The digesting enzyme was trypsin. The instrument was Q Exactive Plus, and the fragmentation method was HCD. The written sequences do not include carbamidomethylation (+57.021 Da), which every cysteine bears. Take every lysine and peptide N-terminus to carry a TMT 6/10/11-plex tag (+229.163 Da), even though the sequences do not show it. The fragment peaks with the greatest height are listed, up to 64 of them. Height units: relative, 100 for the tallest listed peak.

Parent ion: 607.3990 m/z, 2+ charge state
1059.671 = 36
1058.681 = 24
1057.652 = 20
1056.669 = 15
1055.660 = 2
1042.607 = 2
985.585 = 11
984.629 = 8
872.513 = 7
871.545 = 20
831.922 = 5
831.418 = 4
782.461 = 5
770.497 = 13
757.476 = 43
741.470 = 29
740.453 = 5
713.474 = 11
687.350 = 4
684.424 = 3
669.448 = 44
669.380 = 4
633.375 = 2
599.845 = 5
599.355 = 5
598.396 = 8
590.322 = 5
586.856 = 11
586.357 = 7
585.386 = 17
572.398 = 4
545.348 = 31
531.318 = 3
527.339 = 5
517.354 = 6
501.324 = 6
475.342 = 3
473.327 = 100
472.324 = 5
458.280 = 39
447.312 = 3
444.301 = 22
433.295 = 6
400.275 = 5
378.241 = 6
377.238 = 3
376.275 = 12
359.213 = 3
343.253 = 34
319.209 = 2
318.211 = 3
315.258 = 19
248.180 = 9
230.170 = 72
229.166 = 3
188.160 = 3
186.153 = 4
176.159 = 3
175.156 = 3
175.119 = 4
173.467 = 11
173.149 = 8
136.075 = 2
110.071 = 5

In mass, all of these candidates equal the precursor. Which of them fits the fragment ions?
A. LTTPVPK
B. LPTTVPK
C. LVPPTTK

Which one? A, LTTPVPK. Matching b and y ions: 10 for A, 6 for B and 3 for C.

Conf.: 0.99
Matched peaks: y2+ 473.327; tag ion 230.170; y4+ 669.448; b1+ 343.253; b3+ 545.348; b5+ 741.470; b2+ 444.301; y6+ 871.545; a1+ 315.258; y5+ 770.497; y1+ 376.275; a5+ 713.474; parent-H2O++ 598.396; a3+ 517.354; b3-H2O+ 527.339; y3+ 572.398; y5-NH3++ 377.238